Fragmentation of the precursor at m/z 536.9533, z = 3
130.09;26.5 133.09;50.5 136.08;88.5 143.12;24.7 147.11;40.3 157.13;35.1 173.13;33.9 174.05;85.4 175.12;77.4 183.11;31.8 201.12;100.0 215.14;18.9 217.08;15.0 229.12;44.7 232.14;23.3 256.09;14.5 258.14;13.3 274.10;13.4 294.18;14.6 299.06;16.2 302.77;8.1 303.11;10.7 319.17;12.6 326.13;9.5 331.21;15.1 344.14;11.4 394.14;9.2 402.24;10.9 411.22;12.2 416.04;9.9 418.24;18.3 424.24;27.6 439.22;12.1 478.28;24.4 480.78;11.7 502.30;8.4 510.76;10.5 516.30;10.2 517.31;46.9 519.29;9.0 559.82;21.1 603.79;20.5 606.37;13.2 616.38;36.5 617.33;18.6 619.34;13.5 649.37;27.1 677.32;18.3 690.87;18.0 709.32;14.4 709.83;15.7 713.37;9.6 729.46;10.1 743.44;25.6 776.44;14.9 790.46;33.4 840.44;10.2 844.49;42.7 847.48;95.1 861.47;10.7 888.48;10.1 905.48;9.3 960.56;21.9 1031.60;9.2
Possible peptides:
* VQ[+0.9840]FN[+0.9840]SAIGPYKGGLR (very strong, 98%)
PTMs: deamidation on Q2 and deamidation on N4
Chemical formula: C73H113N19O22
Matched intensity: 39%
Cleavages seen: 9 of 14
Measured neutral mass: 1607.838 Da
Ion assignments: imm. Y 136.08 | y(1) 175.12 | a(2) 201.12 | b(2) 229.12 | N[+0.9840]SA-H2O internal 256.09 | N[+0.9840]SA internal 274.10 | y(4) 402.24 | y(8)++ 424.24 | y(9)++ 480.78 | y(10)++ 516.30 | y(11)++ 559.82 | y(12)++ 617.33 | y(13)++ 690.87 | y(7) 790.46 | y(8) 847.48 | y(9) 960.56 | y(10) 1031.60

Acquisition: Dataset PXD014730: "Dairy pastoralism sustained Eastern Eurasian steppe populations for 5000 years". Experimental condition: organism: Homo sapiens (ancient); material: dental calculus; extract: demineralized, SP3 protein extraction. Protein cleavage by trypsin. Spectra from Q Exactive.